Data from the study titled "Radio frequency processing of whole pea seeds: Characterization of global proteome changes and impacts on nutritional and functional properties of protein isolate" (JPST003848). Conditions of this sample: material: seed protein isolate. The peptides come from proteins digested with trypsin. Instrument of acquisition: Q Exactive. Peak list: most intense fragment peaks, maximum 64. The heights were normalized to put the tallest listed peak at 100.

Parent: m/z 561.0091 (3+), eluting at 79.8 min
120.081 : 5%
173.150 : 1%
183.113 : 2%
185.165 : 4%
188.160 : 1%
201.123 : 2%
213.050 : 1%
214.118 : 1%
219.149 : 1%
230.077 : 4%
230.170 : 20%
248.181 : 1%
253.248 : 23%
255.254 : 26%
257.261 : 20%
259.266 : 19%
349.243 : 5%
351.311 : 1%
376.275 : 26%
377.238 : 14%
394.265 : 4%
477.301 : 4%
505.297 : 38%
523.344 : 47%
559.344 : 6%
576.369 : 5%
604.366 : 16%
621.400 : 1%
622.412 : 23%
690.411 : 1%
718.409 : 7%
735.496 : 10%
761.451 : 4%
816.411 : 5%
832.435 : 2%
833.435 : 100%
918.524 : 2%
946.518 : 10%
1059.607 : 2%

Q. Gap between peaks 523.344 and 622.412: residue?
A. The interval measures 99.068 and matches valine (V), residue mass 99.068.

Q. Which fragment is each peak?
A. 120.081: F immonium, 214.118: int VN, 230.077: int ND, 230.170: intact tag, 349.243: a1, 376.275: y1, 377.238: b1, 477.301: a2, 505.297: b2, 523.344: y2, 576.369: a3, 604.366: b3, 622.412: y3, 690.411: a4, 718.409: b4, 735.496: y4, 816.411: b5-NH3, 833.435: b5, 918.524: a6, 946.518: b6, 1059.607: b7

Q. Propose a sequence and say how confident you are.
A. (tmt)-FQVNDILVFK(tmt)
Est. probability: 99%

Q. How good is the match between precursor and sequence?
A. Since the calculated m/z is 561.0078, the error works out to +2.3 ppm.

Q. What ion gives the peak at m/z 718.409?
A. Peak at m/z 718.409, assigned b4: the first 4 residues (FQVN), charge 1+.

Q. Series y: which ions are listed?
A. y1, y2, y3 and y4.